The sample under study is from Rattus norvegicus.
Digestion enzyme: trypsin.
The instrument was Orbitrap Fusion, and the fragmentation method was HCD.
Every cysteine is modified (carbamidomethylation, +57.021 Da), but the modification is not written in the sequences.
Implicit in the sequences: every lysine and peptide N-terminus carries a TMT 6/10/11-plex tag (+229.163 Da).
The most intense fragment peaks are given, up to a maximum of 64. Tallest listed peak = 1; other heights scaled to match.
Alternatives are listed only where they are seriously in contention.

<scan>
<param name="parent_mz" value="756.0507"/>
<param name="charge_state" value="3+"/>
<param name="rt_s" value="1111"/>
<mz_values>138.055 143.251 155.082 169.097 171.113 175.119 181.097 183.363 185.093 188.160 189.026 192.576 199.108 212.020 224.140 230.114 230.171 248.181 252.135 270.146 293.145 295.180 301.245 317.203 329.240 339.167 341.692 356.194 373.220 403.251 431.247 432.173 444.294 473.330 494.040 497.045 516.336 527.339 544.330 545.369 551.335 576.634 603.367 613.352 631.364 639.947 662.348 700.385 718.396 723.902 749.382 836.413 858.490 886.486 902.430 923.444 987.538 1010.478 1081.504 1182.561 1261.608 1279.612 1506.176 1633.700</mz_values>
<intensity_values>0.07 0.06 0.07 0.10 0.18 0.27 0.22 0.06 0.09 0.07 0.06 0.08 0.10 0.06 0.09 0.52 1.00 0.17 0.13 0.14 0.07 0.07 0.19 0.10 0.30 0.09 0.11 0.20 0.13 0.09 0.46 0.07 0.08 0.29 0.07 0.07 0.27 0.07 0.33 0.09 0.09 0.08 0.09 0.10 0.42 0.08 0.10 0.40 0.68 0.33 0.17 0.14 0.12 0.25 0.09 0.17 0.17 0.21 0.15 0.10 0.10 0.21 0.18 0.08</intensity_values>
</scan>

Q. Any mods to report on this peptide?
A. The answer is no.

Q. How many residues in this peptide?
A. Peptide length = 21 residues.

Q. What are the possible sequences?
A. SNISSPATPTASSSSSTTPTR
Posterior probability: 99%

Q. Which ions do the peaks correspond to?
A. [(175.119, "y1"), (373.220, "y3"), (662.348, "y6"), (749.382, "y7"), (836.413, "y8"), (923.444, "y9"), (1010.478, "y10"), (1182.561, "y12"), (1279.612, "y13"), (317.203, "b1"), (431.247, "b2"), (544.330, "b3"), (631.364, "b4"), (718.396, "b5"), (886.486, "b7"), (987.538, "b8"), (356.194, "y3-NH3"), (1261.608, "y13-H2O"), (613.352, "b4-H2O"), (700.385, "b5-H2O"), (403.251, "a2"), (516.336, "a3"), (603.367, "a4"), (858.490, "a7"), (169.097, "int(PA)"), (171.113, "int(TP-CO)"), (181.097, "int(TP-H2O)"), (185.093, "int(SP)"), (199.108, "int(TP)"), (252.135, "int(PAT-H2O)"), (270.146, "int(PAT)"), (230.171, "tag ion")]

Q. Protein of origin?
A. TP53-binding protein 1 (Tp53bp1, F1M842), residues 1631 to 1651; number of other genes with the same peptide: 1.

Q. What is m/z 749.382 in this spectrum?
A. m/z: 749.382 | Ion: y7 | Description: the last 7 residues (SSTTPTR), charge 1+

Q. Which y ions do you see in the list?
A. y1, y3, y6, y7, y8, y9, y10, y12 and y13.

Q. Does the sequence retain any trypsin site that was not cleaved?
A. Missed cleavages: none.